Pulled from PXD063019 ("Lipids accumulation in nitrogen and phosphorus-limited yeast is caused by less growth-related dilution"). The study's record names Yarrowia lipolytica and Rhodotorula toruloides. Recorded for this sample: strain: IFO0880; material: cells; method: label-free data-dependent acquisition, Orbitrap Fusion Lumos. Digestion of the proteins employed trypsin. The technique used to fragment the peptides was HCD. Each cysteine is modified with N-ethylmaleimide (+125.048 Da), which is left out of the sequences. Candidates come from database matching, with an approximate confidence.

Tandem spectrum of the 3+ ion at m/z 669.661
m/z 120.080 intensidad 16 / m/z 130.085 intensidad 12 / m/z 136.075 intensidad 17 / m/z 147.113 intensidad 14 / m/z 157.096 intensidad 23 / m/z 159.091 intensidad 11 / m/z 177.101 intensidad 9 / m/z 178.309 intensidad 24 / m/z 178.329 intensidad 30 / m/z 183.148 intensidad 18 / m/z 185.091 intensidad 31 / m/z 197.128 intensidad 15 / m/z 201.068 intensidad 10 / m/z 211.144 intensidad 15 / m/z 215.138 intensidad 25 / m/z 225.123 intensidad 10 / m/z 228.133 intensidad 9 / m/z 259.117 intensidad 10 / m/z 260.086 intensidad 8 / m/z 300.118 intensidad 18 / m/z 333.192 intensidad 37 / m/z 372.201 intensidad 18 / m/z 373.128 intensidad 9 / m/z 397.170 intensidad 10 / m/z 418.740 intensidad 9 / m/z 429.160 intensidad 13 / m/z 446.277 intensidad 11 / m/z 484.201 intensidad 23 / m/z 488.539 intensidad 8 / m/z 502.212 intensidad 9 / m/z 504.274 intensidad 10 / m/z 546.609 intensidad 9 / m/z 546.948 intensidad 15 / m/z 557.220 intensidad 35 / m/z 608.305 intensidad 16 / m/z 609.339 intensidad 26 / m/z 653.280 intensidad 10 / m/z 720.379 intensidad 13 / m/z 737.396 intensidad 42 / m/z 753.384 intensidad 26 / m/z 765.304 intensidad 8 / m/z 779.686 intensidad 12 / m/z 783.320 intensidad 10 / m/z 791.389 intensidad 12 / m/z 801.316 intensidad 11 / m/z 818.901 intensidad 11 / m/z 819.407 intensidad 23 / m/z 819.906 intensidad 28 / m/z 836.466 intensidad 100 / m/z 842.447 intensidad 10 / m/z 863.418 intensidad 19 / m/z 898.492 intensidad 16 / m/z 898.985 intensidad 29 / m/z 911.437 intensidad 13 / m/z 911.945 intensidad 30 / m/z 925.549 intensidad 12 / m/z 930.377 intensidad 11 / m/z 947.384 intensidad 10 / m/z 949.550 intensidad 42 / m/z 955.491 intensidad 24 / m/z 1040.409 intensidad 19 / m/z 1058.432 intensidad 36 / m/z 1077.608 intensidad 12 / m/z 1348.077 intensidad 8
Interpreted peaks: 147.113 y1 +K, 333.192 y2 +W, 446.277 y3 +I, 609.339 y4 +Y, 737.396 y5 +Q, 836.466 y6 +V, 418.740 y6++, 949.550 y7 +I, 1077.608 y8 +Q, 753.384 y12++, 502.212 b5, 1058.432 b10, 130.085 y1-NH3, 225.123 b2-H2O, 397.170 b4-H2O, 484.201 b5-H2O, 783.320 b8-H2O, 1040.409 b10-H2O, 215.138 a2, 157.096 internal SP-CO, 185.091 internal SP, 228.133 internal VQ, 260.086 internal GDS, 300.118 internal DSP, 429.160 internal PSDE, 557.220 internal PSDEQ, 136.075 immonium Y, 159.091 immonium W
Suggested sequence: ELGDSPSDEQIVQYIWK 0.99
Share of listed intensity explained: 54%; Bonds covered: 9 of 16; Precursor neutral mass: 2005.961 Da; Stretches of unproven order: E1-S5, P6-E9